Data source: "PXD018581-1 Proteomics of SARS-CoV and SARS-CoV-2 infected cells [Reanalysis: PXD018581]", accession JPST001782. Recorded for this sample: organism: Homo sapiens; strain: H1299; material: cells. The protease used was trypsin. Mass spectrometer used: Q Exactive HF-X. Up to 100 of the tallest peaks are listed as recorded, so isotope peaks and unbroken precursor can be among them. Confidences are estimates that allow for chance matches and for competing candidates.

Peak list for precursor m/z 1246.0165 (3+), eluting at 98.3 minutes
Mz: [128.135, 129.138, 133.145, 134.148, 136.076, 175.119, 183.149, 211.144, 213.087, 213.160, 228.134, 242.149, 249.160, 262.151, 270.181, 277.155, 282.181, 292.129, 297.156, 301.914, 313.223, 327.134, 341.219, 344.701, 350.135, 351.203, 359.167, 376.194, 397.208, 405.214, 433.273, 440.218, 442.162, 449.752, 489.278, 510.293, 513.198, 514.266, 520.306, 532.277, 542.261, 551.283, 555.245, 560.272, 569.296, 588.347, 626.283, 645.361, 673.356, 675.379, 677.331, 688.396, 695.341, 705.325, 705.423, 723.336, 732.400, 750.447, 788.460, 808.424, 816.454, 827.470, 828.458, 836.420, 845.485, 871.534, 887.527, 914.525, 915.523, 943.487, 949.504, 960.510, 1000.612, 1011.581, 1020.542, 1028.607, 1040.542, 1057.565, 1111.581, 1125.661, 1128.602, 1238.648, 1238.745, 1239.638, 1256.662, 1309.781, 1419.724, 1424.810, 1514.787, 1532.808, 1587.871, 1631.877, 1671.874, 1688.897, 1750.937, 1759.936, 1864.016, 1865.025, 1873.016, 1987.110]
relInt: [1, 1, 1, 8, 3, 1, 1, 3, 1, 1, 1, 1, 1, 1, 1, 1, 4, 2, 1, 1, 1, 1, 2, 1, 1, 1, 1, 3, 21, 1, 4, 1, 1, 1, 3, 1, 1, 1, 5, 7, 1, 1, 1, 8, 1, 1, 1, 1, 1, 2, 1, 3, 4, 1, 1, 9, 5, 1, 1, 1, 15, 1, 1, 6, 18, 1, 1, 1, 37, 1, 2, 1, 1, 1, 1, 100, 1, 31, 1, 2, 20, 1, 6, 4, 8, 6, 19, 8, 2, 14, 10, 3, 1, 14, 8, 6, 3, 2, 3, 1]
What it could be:
  (tmtpro)-QSPAQVIPLADYYIIAGVIYQAPDLGSVINSR (prob. 99%)
PTMs: a TMTpro tag on the N-terminus | Calculated mass: 3735.0208 Da | Matched intensity: 93%
Explained peaks:
  175.119 y1
  262.151 y2
  376.194 y3
  489.278 y4
  588.347 y5
  675.379 y6
  732.400 y7
  845.485 y8
  960.510 y9
  1057.565 y10
  1128.602 y11
  1256.662 y12
  1419.724 y13
  1532.808 y14
  1631.877 y15
  1688.897 y16
  1759.936 y17
  1873.016 y18
  433.273 b1
  520.306 b2
  688.396 b4
  816.454 b5
  915.523 b6
  1028.607 b7
  1125.661 b8
  1238.745 b9
  1309.781 b10
  1424.810 b11
  1587.871 b12
  1750.937 b13
  1864.016 b14
  359.167 y3-NH3
  827.470 y8-H2O
  828.458 y8-NH3
  943.487 y9-NH3
  1040.542 y10-NH3
  1111.581 y11-NH3
  1238.648 y12-H2O
  1239.638 y12-NH3
  1514.787 y14-H2O
  1671.874 y16-NH3
  1011.581 b7-NH3
  788.460 a5
  887.527 a6
  1000.612 a7
  183.149 int IP-CO
  211.144 int IP
  213.087 int PD
  213.160 int VI
  228.134 int QV
  242.149 int IAG
  249.160 int YI-CO
  270.181 int GVI
  277.155 int YI
  282.181 int PLA
  292.129 int YQ
  297.156 int PAQ
  327.134 int YY
  341.219 int QVI
  350.135 int ADY
  397.208 int PLAD
  405.214 int IYQ
  440.218 int YYI
  442.162 int DYY
  513.198 int ADYY
  555.245 int DYYI
  560.272 int PLADY
  569.296 int PDLGSV
  723.336 int PLADYY
  136.076 imm(Y)
  128.135 reporter
  129.138 reporter
  133.145 reporter
  134.148 reporter
  1865.025 b14 isotope